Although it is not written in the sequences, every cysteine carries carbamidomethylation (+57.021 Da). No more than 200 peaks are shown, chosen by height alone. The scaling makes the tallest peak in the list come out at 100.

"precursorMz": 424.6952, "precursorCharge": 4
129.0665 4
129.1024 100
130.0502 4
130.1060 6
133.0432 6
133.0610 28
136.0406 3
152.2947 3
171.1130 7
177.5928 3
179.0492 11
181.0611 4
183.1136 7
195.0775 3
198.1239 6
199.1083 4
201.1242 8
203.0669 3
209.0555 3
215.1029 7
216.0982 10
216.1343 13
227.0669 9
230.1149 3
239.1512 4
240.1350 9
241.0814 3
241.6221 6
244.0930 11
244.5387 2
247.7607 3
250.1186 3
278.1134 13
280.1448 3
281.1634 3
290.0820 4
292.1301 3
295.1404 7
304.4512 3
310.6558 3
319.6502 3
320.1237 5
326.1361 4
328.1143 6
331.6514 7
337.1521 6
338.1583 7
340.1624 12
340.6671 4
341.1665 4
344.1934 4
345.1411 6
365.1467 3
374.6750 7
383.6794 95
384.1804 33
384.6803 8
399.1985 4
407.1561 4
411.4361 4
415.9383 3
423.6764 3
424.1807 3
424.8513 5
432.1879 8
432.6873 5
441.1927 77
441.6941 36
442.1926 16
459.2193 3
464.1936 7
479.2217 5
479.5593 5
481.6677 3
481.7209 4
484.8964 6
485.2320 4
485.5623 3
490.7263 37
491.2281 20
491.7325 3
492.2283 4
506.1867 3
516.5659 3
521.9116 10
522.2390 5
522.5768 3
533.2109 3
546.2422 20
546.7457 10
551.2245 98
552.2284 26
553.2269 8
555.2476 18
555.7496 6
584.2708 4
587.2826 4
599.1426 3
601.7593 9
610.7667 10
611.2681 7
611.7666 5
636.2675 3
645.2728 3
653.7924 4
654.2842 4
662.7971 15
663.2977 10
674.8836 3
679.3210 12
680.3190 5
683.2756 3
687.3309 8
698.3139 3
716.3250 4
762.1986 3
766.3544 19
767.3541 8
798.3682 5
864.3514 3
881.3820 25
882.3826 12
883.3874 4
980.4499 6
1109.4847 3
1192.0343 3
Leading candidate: DQKSQEVDSKSREC, confident
Monoisotopic mass: 1694.7530 Da
Precursor error: -0.8 ppm
Matched intensity: 69%
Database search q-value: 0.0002
Taxon: Trichoplusia ni
Neutral mass: 1694.752 Da
Peak identities: 179.0492 -> y1; 464.1936 -> y3; 551.2245 -> y4; 679.3210 -> y5; 340.1624 -> y5++; 766.3544 -> y6; 383.6794 -> y6++; 881.3820 -> y7; 441.1927 -> y7++; 980.4499 -> y8; 490.7263 -> y8++; 1109.4847 -> y9; 555.2476 -> y9++; 662.7971 -> y11++; 484.8964 -> y12+++; 244.0930 -> b2; 459.2193 -> b4; 230.1149 -> b4++; 587.2826 -> b5; 716.3250 -> b6; 290.0820 -> y2-H2O; 533.2109 -> y4-H2O; 331.6514 -> y5-NH3++; 374.6750 -> y6-H2O++; 864.3514 -> y7-NH3; 432.1879 -> y7-H2O++; 481.7209 -> y8-H2O++; 546.2422 -> y9-H2O++; 610.7667 -> y10-NH3++; 653.7924 -> y11-H2O++; 654.2842 -> y11-NH3++; 227.0669 -> b2-NH3; 177.5928 -> b3-H2O++; 698.3139 -> b6-H2O; 798.3682 -> b7-NH3; 399.1985 -> b7-H2O++; 216.0982 -> a2; 344.1934 -> a3; 198.1239 -> KS-H2O internal; 203.0669 -> DS internal; 215.1029 -> VD internal; 216.1343 -> KS internal; 345.1411 -> SQE internal; 133.0432 -> imm(C(cam)); 340.6671 -> y5++ 13C; 384.1804 -> y6++ 13C; 384.6803 -> y6++ 13C2; 432.6873 -> y7-H2O++ 13C; 441.6941 -> y7++ 13C; 442.1926 -> y7++ 13C2; 485.2320 -> y12+++ 13C; 485.5623 -> y12+++ 13C2; 491.2281 -> y8++ 13C; 491.7325 -> y8++ 13C2; 546.7457 -> y9-H2O++ 13C; 552.2284 -> y4 13C; 553.2269 -> y4 13C2; 555.7496 -> y9++ 13C; 611.2681 -> y10-NH3++ 13C; 611.7666 -> y10-NH3++ 13C2; 663.2977 -> y11++ 13C; 680.3190 -> y5 13C; 767.3541 -> y6 13C; 882.3826 -> y7 13C; 883.3874 -> y7 13C2

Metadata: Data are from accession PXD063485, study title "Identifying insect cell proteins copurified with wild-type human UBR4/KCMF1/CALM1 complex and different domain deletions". The specimen is from Trichoplusia ni. Sample conditions: strain: High Five cells; material: purified recombinant human UBR4/KCMF1/CALM1 complex with copurified insect proteins; extract: HisTrap affinity and size-exclusion purification. Enzyme: Asp-N. Note that the data were acquired on Orbitrap Exploris 480 with HCD fragmentation.